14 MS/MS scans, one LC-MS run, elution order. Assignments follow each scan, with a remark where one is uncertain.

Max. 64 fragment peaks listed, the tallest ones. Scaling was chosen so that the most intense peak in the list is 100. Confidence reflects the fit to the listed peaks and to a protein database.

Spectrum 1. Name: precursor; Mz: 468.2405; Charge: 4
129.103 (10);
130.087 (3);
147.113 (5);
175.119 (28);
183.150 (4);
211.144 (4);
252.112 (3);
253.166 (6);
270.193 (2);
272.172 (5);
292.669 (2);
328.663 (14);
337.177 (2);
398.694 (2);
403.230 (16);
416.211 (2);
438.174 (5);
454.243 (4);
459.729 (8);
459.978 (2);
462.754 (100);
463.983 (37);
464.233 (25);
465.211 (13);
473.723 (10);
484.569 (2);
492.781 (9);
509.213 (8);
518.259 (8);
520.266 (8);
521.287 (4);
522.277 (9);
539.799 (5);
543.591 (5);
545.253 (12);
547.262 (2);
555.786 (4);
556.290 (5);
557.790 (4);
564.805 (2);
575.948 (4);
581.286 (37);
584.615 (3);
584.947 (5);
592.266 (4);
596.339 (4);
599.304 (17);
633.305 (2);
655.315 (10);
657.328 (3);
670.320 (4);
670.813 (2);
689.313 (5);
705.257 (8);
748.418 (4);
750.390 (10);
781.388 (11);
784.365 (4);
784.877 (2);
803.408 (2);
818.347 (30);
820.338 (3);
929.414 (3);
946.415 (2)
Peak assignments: 175.119 [y1]; 270.193 [int(LR)]; 328.663 [b5-NH3++]; 337.177 [b5++]; 403.230 [y3]; 416.211 [b7++]; 454.243 [y7-NH3++]; 462.754 [y7++]; 463.983 [p-NH3++++]; 464.233 [p-NH3++++ isotope]; 465.211 [b8-NH3++]; 473.723 [b8++]; 518.259 [y4]; 520.266 [y8++]; 522.277 [int(DLRH)]; 543.591 [y13+++]; 545.253 [int(LRC(cam)D)]; 555.786 [y9++]; 556.290 [y9++ isotope]; 581.286 [y14+++]; 599.304 [y10++]; 655.315 [y5]; 929.414 [b8-NH3]
Top hit: KLRC(cam)DSADLRHDIDR [confident, 99%]
PTMs: carbamidomethylation on C4
Molecular formula: C75H128N28O26S
Calculated mass: 1868.9275 Da
Mass error: +2.9 ppm
Cleavages seen: 10 of 14
Precursor neutral mass: 1868.933 Da

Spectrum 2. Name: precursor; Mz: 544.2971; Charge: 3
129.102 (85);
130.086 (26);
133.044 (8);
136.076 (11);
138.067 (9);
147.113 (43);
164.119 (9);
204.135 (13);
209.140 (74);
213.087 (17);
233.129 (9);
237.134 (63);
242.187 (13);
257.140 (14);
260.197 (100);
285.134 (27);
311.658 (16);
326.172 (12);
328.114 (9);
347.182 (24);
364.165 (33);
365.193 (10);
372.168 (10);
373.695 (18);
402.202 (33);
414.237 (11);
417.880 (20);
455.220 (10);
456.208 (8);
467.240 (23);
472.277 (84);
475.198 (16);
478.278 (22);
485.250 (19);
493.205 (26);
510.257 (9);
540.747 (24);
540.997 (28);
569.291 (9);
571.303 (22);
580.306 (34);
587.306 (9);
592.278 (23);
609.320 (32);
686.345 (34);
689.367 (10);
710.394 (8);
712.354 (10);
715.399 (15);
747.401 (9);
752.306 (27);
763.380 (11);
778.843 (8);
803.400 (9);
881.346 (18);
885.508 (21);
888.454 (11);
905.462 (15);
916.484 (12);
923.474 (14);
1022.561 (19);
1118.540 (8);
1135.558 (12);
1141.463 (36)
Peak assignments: 129.102 [y1-H2O]; 130.086 [y1-NH3]; 147.113 [y1]; 209.140 [a2]; 213.087 [int(DP)]; 237.134 [b2]; 242.187 [y2-H2O]; 260.197 [y2]; 326.172 [int(PDL)]; 328.114 [int(DPD)]; 347.182 [b3-H2O]; 365.193 [b3]; 373.695 [b6++]; 402.202 [b7++]; 414.237 [int(GIKD)]; 456.208 [int(KDPD)]; 472.277 [y4]; 478.278 [b4]; 569.291 [y5-H2O]; 571.303 [b10-H2O++]; 580.306 [b10++]; 587.306 [y5]; 609.320 [b5]; 686.345 [b12++]; 689.367 [y12-NH3++]; 715.399 [y6]; 803.400 [b7]; 885.508 [y8]; 916.484 [b8]; 1022.561 [y9]
Top hit: HVQLMHGIKDPDLK [confident, 99%]
PTMs: none
Molecular formula: C72H119N21O20S
Calculated mass: 1629.8661 Da
Mass error: +2.1 ppm
Cleavages seen: 11 of 13
Precursor neutral mass: 1629.869 Da
Another precursor seems to contribute: HFSIHTGEKPYEC(cam)VEC(cam)GK (4+, m/z 545.25): 204.135 [y2]; 285.134 [b2]; 364.165 [y3]; 372.168 [b3]; 485.250 [b4]; 493.205 [y4]; 592.278 [y5]; 752.306 [y6]; 881.346 [y7]; 1141.463 [y9]

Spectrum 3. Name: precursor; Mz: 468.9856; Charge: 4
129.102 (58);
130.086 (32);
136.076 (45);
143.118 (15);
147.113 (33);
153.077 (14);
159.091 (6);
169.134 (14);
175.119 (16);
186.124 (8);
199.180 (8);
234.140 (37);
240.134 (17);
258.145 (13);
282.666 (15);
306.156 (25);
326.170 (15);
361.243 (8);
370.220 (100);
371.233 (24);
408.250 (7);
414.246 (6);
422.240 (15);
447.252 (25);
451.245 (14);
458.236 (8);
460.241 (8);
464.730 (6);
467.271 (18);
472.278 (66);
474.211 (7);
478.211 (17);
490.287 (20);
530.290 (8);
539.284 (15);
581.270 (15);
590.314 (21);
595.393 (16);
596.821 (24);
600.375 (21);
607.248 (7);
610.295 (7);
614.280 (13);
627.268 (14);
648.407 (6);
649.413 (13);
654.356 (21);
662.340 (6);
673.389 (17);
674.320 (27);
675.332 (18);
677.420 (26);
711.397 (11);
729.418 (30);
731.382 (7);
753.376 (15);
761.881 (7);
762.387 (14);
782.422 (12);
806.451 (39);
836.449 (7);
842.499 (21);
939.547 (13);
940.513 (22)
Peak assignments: 129.102 [y1-H2O]; 130.086 [y1-NH3]; 147.113 [y1]; 153.077 [a1]; 361.243 [y3]; 464.730 [p-NH3++++]; 472.278 [y4-H2O]; 490.287 [y4]; 530.290 [y9-H2O++]; 539.284 [y9++]; 674.320 [y12-NH3++]; 753.376 [y14-NH3++]; 761.881 [y14++]; 940.513 [y8]
Top hit: (carb)-HGIGTDATHAEHIETIK [fairly confident, 90%]
PTMs: carbamylation on the N-terminus
Molecular formula: C79H125N25O28
Calculated mass: 1871.9126 Da
Mass error: +0.4 ppm
Cleavages seen: 6 of 16
Precursor neutral mass: 1871.913 Da

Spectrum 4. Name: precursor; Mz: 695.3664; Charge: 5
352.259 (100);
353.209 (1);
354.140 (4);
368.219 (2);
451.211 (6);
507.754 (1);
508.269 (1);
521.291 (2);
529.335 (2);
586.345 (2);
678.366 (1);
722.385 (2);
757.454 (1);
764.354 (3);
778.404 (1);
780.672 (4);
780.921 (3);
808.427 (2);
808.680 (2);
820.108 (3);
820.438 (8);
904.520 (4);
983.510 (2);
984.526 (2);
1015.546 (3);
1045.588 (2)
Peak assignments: 354.140 [b3]; 451.211 [b8++]; 507.754 [b9++]; 521.291 [y9++]; 529.335 [y5]; 722.385 [y13++]; 757.454 [y7]; 764.354 [b7]; 820.108 [y22+++]; 820.438 [y22+++ isotope]; 904.520 [y8]
Top hit: SHEPEAIHIPHRKPQGVDPASFHFLDTPIAK isolated at M+1 [fairly confident, 90%]
PTMs: none
Molecular formula: C158H239N45O44
Calculated mass: 3470.7848 Da
Cleavages seen: 9 of 30
Precursor neutral mass: 3471.796 Da (M+1 peak)

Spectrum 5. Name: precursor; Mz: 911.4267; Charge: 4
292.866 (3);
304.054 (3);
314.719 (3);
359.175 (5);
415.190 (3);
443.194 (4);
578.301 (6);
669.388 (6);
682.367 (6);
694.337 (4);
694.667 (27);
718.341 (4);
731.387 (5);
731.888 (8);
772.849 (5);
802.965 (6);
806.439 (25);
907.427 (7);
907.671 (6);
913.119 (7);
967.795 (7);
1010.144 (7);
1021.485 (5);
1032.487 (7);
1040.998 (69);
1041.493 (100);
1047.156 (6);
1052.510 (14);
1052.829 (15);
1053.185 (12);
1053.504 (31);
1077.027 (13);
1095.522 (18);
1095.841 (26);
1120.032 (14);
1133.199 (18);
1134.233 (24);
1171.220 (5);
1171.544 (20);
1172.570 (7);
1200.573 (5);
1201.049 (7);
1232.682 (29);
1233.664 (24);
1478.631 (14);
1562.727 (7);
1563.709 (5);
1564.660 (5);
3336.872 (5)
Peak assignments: 359.175 [b3]; 669.388 [y5]; 694.337 [y17+++]; 772.849 [b13-H2O++]; 806.439 [y6]; 1032.487 [y8-H2O]; 1040.998 [y17++]; 1041.493 [y17++ isotope]; 1052.510 [y26+++]; 1095.522 [y27+++]; 1120.032 [y19++]; 1133.199 [y28+++]; 1171.220 [y29+++]; 1171.544 [y29+++ isotope]; 1478.631 [b25-H2O++]; 1562.727 [b13]
Top hit: MNLEQERPFVC(cam)SAPGC(cam)SQRFPTEDHLMIHR [fairly confident, 90%]
PTMs: carbamidomethylation on C11 and carbamidomethylation on C16
Molecular formula: C154H240N48O47S4
Calculated mass: 3641.6748 Da
Mass error: +0.8 ppm
Cleavages seen: 8 of 29
Precursor neutral mass: 3641.678 Da

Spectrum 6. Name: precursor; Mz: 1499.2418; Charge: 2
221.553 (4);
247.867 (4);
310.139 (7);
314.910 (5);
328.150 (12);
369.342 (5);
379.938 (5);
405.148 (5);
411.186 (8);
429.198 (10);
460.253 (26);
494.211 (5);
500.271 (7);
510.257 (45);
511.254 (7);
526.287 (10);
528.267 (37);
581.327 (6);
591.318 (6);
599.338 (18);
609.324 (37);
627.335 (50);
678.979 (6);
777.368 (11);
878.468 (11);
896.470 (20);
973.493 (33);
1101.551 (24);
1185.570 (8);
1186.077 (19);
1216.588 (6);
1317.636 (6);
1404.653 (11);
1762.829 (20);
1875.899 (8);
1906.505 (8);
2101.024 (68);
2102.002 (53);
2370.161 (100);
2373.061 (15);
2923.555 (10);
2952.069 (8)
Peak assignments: 310.139 [b3-H2O]; 328.150 [b3]; 411.186 [b4-H2O]; 429.198 [b4]; 460.253 [y4]; 500.271 [a5]; 510.257 [b5-H2O]; 526.287 [int(PETVV)]; 528.267 [b5]; 599.338 [a6]; 609.324 [b6-H2O]; 627.335 [b6]; 777.368 [y7]; 878.468 [b9-H2O]; 896.470 [b9]; 973.493 [y9]; 1101.551 [y10]; 1185.570 [y23++]; 1186.077 [y23++ isotope]; 1216.588 [y11]; 1317.636 [y12]; 1404.653 [y13]; 2101.024 [y20]; 2370.161 [y23]
Top hit: TPETVVPTAPELQASASTDQPVTSEPTSR isolated at M+1 [fairly confident, 90%]
PTMs: none
Molecular formula: C126H206N34O50
Calculated mass: 2995.4622 Da
Cleavages seen: 12 of 28
Precursor neutral mass: 2996.469 Da (M+1 peak)

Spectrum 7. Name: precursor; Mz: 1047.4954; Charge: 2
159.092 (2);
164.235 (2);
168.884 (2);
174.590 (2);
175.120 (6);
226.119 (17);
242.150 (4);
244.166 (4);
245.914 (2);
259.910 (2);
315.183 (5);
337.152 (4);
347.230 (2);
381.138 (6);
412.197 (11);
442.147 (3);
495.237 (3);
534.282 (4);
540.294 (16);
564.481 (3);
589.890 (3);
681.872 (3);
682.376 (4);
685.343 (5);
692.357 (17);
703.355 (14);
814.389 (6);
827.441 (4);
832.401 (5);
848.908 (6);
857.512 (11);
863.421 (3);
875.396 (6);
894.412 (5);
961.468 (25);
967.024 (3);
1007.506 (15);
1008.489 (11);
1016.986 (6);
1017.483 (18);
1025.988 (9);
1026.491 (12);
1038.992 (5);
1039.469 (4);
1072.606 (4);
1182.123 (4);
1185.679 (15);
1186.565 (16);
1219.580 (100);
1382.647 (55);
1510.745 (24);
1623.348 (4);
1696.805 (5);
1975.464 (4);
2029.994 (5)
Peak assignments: 159.092 [imm(W)]; 175.120 [y1]; 226.119 [int(PQ)]; 315.183 [int(WK)]; 381.138 [b3-NH3]; 412.197 [int(PQW)]; 540.294 [int(PQWK)]; 692.357 [y6]; 703.355 [int(PQWKY)]; 848.908 [y14++]; 875.396 [b6]; 894.412 [y8]; 961.468 [y16++]; 1007.506 [y9]; 1038.992 [p-NH3++]; 1219.580 [y11]; 1382.647 [y12]; 1510.745 [y13]; 1696.805 [y14]
Top hit: (carb)-EPQWKYPDISDSISTER [confident, 99%]
PTMs: carbamylation on the N-terminus
Molecular formula: C91H136N24O33
Calculated mass: 2092.9702 Da
Mass error: +2.9 ppm
Cleavages seen: 9 of 16
Precursor neutral mass: 2092.976 Da

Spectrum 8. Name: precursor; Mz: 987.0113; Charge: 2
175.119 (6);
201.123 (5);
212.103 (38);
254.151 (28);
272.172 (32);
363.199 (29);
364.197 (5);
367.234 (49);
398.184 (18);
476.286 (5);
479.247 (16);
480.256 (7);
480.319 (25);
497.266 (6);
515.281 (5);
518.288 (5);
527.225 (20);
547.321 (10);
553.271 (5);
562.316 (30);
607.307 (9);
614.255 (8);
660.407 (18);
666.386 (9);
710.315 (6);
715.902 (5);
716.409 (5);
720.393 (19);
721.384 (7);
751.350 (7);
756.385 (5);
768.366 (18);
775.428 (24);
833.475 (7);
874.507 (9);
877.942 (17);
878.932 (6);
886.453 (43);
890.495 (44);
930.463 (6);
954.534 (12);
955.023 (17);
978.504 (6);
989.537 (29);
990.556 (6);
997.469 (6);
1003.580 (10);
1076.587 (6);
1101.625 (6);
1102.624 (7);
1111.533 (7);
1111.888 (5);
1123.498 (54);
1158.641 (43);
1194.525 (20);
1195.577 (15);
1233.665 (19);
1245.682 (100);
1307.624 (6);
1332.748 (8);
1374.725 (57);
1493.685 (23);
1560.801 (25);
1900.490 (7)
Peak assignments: 175.119 [y1]; 201.123 [b2]; 363.199 [y3]; 398.184 [int(PNW)]; 476.286 [y4]; 527.225 [int(PNWE)]; 547.321 [y5]; 614.255 [int(PNWES)]; 660.407 [y6]; 710.315 [b6-NH3]; 775.428 [y7]; 874.507 [y8]; 877.942 [y16-NH3++]; 886.453 [y16++]; 1101.625 [y10]; 1102.624 [y10 isotope]; 1158.641 [y11]; 1245.682 [y12]; 1374.725 [y13]; 1560.801 [y14]
Top hit: ISPNWESGINVDLAISTR isolated at M+1 [fairly confident, 90%]
PTMs: none
Molecular formula: C86H138N24O29
Calculated mass: 1971.0062 Da
Cleavages seen: 13 of 17
Precursor neutral mass: 1972.008 Da (M+1 peak)

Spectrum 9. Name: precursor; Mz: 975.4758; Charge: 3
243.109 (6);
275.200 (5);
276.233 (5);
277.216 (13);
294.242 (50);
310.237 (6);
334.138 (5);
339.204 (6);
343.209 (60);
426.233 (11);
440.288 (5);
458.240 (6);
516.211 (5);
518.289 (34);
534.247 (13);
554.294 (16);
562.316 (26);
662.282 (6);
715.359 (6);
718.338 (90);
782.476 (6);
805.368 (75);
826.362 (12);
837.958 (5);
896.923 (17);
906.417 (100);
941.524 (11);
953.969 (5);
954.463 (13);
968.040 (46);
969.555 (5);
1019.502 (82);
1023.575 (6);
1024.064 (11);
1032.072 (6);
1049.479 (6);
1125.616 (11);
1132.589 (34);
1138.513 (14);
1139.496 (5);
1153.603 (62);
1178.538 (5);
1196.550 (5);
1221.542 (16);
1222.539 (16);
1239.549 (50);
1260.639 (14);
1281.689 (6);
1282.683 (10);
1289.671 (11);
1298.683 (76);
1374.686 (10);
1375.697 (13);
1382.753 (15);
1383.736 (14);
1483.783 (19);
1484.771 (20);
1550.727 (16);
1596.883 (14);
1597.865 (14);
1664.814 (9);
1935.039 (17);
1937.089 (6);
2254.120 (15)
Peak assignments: 243.109 [int(QN)]; 426.233 [int(PTLN)]; 534.247 [y4]; 554.294 [int(PTLNQ)]; 718.338 [y6]; 805.368 [y7]; 826.362 [b7]; 896.923 [b17++]; 906.417 [y8]; 1019.502 [y9]; 1132.589 [y10]; 1138.513 [b11]; 1221.542 [b12-H2O]; 1222.539 [b12-H2O isotope]; 1239.549 [b12]; 1260.639 [y11]; 1374.686 [y12]; 1375.697 [y12 isotope]; 1550.727 [b15]
Top hit: (carb)-FAGQNQHPSGATPTLNQLLTSPSPMMR [fairly confident, 90%]
PTMs: carbamylation on the N-terminus
Molecular formula: C124H198N38O40S2
Calculated mass: 2923.4069 Da
Mass error: -0.5 ppm
Cleavages seen: 11 of 26
Precursor neutral mass: 2923.406 Da

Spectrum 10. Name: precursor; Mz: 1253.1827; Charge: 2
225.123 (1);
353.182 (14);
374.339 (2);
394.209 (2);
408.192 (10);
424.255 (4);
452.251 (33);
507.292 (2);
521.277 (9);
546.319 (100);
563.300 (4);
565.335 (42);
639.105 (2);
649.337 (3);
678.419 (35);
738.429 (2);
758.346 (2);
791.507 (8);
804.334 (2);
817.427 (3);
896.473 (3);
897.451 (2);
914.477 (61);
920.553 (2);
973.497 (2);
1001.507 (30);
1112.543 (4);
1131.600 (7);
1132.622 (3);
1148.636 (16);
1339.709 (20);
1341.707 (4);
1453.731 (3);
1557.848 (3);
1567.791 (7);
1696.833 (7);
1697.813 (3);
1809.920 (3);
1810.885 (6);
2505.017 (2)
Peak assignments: 225.123 [b2-NH3]; 353.182 [b3-NH3]; 394.209 [int(PPAQ)]; 408.192 [y3]; 452.251 [b4-NH3]; 507.292 [int(PPAQI)]; 521.277 [y4]; 565.335 [b5-NH3]; 649.337 [y5]; 678.419 [b6-NH3]; 791.507 [b7-NH3]; 817.427 [y7]; 896.473 [y8-H2O]; 897.451 [y8-NH3]; 914.477 [y8]; 920.553 [b8-NH3]; 1001.507 [y9]; 1112.543 [y10-NH3]; 1148.636 [b10-NH3]; 1339.709 [y12]; 1567.791 [y14]; 1696.833 [y15]; 1809.920 [y16]
Top hit: QLQVLLLENNPLQSPPAQIC(cam)TK isolated at M+1 [leaning, 75%] / Q(deam)LQVLLLENNPLQSPPAQIC(cam)TK [doubtful, 10%]
Precursor neutral mass: 2504.351 Da (M+1 peak)

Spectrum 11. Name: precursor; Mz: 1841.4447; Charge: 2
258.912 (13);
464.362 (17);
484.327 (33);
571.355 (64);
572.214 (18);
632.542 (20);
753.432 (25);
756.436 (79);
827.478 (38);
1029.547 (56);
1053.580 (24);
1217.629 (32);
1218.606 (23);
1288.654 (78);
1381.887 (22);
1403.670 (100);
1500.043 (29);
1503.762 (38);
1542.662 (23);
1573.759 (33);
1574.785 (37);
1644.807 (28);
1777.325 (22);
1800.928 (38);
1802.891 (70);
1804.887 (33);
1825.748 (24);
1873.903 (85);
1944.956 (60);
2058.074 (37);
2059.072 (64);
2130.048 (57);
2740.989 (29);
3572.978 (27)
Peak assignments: 484.327 [y4]; 571.355 [y5]; 753.432 [b8]; 756.436 [y7]; 827.478 [y8]; 1029.547 [y10]; 1053.580 [b11]; 1217.629 [y12]; 1288.654 [y13]; 1403.670 [y14]; 1573.759 [y16]; 1644.807 [y17]; 1802.891 [y19]; 1873.903 [y20]; 1944.956 [y21]; 2058.074 [y22]; 2059.072 [y22 isotope]
Top hit: AQAALQAVNSVQSGNLALAASAAAVDAGMAMAGQSPVLR isolated at M+1 [tentative, 55%] / AQAALQAVNSVQSGN(deam)LALAASAAAVDAGMAMAGQSPVLR [doubtful, 15%] / AQAALQAVNSVQ(deam)SGNLALAASAAAVDAGMAMAGQSPVLR [doubtful, 15%]
Precursor neutral mass: 3680.875 Da (M+1 peak)

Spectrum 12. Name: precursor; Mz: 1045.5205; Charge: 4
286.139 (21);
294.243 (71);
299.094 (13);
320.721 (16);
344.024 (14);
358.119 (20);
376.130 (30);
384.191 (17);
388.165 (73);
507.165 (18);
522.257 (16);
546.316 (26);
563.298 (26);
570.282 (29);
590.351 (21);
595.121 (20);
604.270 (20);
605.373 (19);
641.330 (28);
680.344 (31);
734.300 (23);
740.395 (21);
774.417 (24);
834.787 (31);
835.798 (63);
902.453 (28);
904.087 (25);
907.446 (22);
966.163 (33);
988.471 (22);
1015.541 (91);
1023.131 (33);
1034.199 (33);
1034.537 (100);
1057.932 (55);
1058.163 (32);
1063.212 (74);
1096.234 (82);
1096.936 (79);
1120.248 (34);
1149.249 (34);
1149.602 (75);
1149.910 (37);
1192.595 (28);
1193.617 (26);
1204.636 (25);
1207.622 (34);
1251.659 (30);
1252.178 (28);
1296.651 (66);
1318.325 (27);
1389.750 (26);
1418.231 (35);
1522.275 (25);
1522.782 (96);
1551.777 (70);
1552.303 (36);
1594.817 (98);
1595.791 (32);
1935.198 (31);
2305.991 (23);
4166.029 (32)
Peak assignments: 358.119 [int(C(cam)SQ-H2O)]; 376.130 [int(C(cam)SQ)]; 388.165 [b3]; 734.300 [b6]; 902.453 [y7]; 907.446 [y21+++]; 1015.541 [y8]; 1034.199 [y25+++]; 1034.537 [y25+++ isotope]; 1063.212 [y26+++]; 1096.234 [y27+++]; 1192.595 [y30+++]; 1296.651 [y20++]; 1522.275 [y24++]; 1522.782 [y12]
Top hit: NLC(cam)SQMSAVSGPLLQWLEDRLEQNQQHLQELQQEK isolated at M+1 [fairly confident, 85%]
PTMs: carbamidomethylation on C3
Molecular formula: C177H285N53O60S2
Calculated mass: 4177.0321 Da
Cleavages seen: 12 of 34
Precursor neutral mass: 4178.053 Da (M+1 peak)

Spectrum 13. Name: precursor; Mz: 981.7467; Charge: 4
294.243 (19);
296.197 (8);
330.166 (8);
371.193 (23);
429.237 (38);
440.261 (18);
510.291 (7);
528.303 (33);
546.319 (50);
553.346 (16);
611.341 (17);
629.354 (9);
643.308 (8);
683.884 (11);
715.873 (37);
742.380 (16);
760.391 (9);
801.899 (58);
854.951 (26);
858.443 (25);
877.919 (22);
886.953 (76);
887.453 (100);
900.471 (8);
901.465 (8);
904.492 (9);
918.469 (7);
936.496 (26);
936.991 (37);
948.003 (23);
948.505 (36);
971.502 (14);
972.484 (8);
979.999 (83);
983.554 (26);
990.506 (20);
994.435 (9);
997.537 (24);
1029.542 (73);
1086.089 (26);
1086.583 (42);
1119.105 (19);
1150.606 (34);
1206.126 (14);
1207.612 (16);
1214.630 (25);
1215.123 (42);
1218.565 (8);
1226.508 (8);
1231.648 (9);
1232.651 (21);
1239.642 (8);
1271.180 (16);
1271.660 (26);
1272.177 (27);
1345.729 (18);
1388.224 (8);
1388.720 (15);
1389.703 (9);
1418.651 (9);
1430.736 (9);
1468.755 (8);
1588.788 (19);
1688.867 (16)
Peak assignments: 296.197 [b3-H2O]; 330.166 [int(TLD)]; 371.193 [int(LQE)]; 429.237 [b4]; 440.261 [y4]; 510.291 [b5-H2O]; 528.303 [b5]; 553.346 [y5]; 611.341 [b6-H2O]; 629.354 [b6]; 715.873 [y13++]; 742.380 [b7-H2O]; 760.391 [b7]; 801.899 [y15++]; 854.951 [y17-CH4SO++]; 858.443 [y16++]; 886.953 [y17++]; 887.453 [y17++ isotope]; 904.492 [y18-CH4SO++]; 918.469 [b9]; 936.496 [y18++]; 936.991 [y18++ isotope]; 948.003 [y19-CH4SO++]; 948.505 [y19-CH4SO++ isotope]; 971.502 [b10-H2O]; 979.999 [y19++]; 1029.542 [y9]; 1086.089 [y21++]; 1086.583 [y21++ isotope]; 1150.606 [y22++]; 1206.126 [y23-NH3++]; 1214.630 [y23++]; 1215.123 [y23++ isotope]; 1218.565 [b12-H2O]; 1271.180 [y24++]; 1388.224 [y26++]; 1388.720 [y26++ isotope]; 1430.736 [y13]
Top hit: VTLDVTMGTAC(cam)SFLQELVSVGLGDSRTGEM(ox)TVLGHVK [confident, 99%]
PTMs: carbamidomethylation on C11 and oxidation on M30
Molecular formula: C167H279N45O57S3
Calculated mass: 3922.9479 Da
Mass error: +2.5 ppm
Cleavages seen: 19 of 36
Precursor neutral mass: 3922.958 Da

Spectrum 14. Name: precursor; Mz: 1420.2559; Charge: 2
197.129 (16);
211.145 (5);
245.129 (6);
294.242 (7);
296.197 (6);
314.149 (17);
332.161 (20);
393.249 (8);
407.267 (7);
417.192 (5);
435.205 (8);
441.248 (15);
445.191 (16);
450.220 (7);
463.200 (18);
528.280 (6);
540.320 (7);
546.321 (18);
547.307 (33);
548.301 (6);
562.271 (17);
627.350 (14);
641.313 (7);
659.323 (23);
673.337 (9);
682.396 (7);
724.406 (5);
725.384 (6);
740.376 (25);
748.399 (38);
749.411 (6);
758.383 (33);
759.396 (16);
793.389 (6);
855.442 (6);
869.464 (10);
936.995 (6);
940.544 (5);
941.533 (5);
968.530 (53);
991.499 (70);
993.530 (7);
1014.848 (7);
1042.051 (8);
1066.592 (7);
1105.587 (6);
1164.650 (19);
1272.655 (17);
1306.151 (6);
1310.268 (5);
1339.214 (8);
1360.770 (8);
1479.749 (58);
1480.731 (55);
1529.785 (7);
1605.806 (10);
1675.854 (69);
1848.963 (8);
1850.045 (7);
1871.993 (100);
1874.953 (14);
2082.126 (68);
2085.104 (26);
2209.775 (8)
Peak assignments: 197.129 [b2]; 211.145 [int(PI)]; 245.129 [int(PF)]; 296.197 [b3]; 314.149 [int(PFS-H2O)]; 332.161 [int(PFS)]; 393.249 [b4]; 407.267 [int(PIPV)]; 441.248 [int(PVPF)]; 450.220 [y4]; 463.200 [int(PFSM)]; 528.280 [int(PVPFS)]; 540.320 [b5]; 627.350 [b6]; 659.323 [int(PVPFSM)]; 673.337 [int(PFSMPI)]; 740.376 [y13++]; 758.383 [b7]; 793.389 [y7]; 855.442 [b8]; 968.530 [b9]; 991.499 [y9]; 1164.650 [b11]; 1272.655 [y23++]; 1360.770 [b13]; 1479.749 [y13]; 1675.854 [y15]; 1871.993 [y17]; 2082.126 [y19]
Top hit: VPVPFSMPIPVPVPMFLPTTLESTDK [confident, 99%]
PTMs: none
Molecular formula: C134H211N27O36S2
Calculated mass: 2838.4951 Da
Mass error: +0.7 ppm
Cleavages seen: 13 of 25
Precursor neutral mass: 2838.497 Da

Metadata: Organism: Homo sapiens. The sample: strain: U2OS; treatment: hydroxyurea; time: 24 h; extract: His10-SUMO-2 conjugate purification (denaturing). The protease here was trypsin. Ions fragmented via HCD.